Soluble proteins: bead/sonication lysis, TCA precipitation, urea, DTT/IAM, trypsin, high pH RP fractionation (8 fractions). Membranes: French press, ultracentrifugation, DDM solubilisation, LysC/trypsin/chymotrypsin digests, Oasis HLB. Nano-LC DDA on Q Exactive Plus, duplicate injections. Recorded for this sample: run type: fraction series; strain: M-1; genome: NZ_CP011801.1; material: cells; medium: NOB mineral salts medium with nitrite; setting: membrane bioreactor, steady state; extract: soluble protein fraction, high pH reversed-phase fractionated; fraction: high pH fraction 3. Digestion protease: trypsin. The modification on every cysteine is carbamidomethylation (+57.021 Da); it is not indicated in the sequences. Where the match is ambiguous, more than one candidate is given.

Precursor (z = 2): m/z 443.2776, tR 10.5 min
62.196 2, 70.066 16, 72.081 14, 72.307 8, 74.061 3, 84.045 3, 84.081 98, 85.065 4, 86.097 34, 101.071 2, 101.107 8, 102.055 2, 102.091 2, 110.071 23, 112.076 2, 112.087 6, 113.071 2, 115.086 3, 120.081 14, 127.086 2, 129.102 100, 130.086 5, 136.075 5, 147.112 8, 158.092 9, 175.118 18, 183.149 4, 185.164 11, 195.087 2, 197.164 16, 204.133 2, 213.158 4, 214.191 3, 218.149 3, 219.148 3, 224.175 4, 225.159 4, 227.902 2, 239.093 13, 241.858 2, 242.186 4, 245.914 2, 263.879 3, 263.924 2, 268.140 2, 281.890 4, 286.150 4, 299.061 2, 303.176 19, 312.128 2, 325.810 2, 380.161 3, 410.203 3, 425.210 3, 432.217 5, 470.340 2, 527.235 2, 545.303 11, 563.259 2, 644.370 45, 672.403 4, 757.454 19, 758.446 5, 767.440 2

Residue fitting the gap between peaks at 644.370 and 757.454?
The residue mass of leucine or isoleucine (L/I) is 113.084, which matches the gap of 113.084.

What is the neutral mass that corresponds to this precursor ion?
(m/z − 1.00728) × 2 = 884.541 Da.

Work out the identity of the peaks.
72.081: imm. V, 84.045: imm. E-H2O, 84.081: imm. K-NH3, 86.097: imm. L/I, 101.071: imm. Q, 101.107: a1, 102.055: imm. E, 112.087: imm. R-NH3, 158.092: y1-NH3, 175.118: y1, 214.191: a2, 224.175: b2-H2O, 225.159: b2-NH3, 242.186: b2, 286.150: y2-NH3, 303.176: y2, 432.217: y3, 545.303: y4, 644.370: y5, 757.454: y6

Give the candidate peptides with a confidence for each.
{"KIVLEQR": "firm"}

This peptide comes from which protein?
Ribonuclease (rnhC, A0A0K2G8L7), residues 131 to 137.

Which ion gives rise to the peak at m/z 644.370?
The peak at m/z 644.370 belongs to y5, i.e. the last 5 residues (VLEQR), charge 1+.

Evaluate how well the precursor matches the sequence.
The deviation from the calculated m/z of 443.2795 is -4.2 ppm.

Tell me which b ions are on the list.
b2.